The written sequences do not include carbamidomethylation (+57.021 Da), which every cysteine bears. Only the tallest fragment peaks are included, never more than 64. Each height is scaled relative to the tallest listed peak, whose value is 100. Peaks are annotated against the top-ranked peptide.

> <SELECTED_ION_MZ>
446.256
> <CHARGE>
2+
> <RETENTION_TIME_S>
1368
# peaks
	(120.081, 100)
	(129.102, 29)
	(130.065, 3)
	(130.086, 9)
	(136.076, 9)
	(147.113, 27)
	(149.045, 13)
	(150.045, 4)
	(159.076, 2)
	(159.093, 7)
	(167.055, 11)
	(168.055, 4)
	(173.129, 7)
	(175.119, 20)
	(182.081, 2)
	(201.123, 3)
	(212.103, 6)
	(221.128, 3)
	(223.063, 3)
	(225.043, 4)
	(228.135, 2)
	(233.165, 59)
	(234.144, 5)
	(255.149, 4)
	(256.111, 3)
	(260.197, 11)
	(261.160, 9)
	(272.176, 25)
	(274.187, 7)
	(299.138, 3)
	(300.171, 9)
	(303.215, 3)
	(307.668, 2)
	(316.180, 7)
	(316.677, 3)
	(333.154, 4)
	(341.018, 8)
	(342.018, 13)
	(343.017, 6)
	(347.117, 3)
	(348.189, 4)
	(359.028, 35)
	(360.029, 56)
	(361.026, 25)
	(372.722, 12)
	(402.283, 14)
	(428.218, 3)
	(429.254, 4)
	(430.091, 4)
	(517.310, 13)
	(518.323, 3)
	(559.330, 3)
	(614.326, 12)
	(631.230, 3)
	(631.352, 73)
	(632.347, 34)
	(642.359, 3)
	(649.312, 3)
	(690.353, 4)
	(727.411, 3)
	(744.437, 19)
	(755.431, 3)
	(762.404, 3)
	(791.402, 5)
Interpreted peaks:
* 120.08 = immonium F
* 175.12 = y1
* 228.14 = internal-IN
* 233.17 = a2
* 261.16 = b2
* 274.19 = y2
* 307.67 = y5-17^2+
* 316.18 = y5^2+
* 372.72 = y6^2+
* 402.28 = y3
* 517.31 = y4
* 614.33 = y5-17
* 631.35 = y5
* 727.41 = y6-17
* 744.44 = y6
Sequences that fit:
1. FINDKVR (leaning)
2. IFNDKVR (doubtful)
Two adjacent residues could be the other way round.

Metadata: Sample origin: Dicentrarchus labrax. Protein digestion was performed with trypsin. Instrument | Orbitrap Exploris 480.